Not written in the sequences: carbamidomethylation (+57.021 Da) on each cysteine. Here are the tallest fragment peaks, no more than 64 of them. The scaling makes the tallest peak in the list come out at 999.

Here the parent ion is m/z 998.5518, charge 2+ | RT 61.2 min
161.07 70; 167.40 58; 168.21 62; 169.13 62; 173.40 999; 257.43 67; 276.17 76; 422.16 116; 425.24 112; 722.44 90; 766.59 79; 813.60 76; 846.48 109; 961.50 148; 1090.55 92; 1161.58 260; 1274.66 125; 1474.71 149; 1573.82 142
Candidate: ILPVVEALAEDGVVSIDTR
Confidence in the match: 0.90
Other contenders: none found
PTMs: none | Cleavages seen: 7 of 18 | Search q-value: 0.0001 | Residues the ladder does not order: I1-V4, V5-A7, G12-D17, T18-R19
Assigned peaks: 276.17 is y2, 425.24 is internal PVVE, 722.44 is b7, 846.48 is y8, 961.50 is y9, 1090.55 is y10, 1161.58 is y11, 1274.66 is y12, 1573.82 is y15

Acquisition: Sampled organism(s): Ferrimicrobium acidiphilum DSM 19497. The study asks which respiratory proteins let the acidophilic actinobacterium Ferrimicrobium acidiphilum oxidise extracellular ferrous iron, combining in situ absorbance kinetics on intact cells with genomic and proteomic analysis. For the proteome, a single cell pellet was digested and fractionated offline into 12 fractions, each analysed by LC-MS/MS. Conditions of this sample: run type: fraction series; strain: DSM 19497; material: cells; fraction: basic reverse phase fraction 12. The proteins were cleaved with trypsin. Peptides were fragmented with HCD and the spectra were recorded on Orbitrap Fusion.